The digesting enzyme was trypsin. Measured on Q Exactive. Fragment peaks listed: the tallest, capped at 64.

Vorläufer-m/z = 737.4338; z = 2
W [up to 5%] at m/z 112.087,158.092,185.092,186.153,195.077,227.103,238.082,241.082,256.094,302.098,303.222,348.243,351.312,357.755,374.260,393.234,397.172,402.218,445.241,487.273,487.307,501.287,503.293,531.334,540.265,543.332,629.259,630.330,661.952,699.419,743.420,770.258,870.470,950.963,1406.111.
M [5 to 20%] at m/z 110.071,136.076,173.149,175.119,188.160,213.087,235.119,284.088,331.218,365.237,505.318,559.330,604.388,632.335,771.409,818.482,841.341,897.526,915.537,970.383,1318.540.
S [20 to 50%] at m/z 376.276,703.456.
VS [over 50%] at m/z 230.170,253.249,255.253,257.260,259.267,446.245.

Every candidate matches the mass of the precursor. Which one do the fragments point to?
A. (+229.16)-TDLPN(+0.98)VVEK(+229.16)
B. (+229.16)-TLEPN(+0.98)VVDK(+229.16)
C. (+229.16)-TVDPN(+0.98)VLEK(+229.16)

A = (+229.16)-TDLPN(+0.98)VVEK(+229.16). Totals of matched b and y ions: 11 for A, 2 for B and 3 for C.

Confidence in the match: 99%
Annotated peaks: 230.170 = cleaved tag; 303.222 = a1; 331.218 = b1; 376.276 = y1; 446.245 = b2; 487.307 = y2-H2O; 505.318 = y2; 531.334 = a3; 540.265 = internal PN(+0.98)VVE; 559.330 = b3; 604.388 = y3; 703.456 = y4; 771.409 = b5; 818.482 = y5; 870.470 = b6; 897.526 = y6-H2O; 915.537 = y6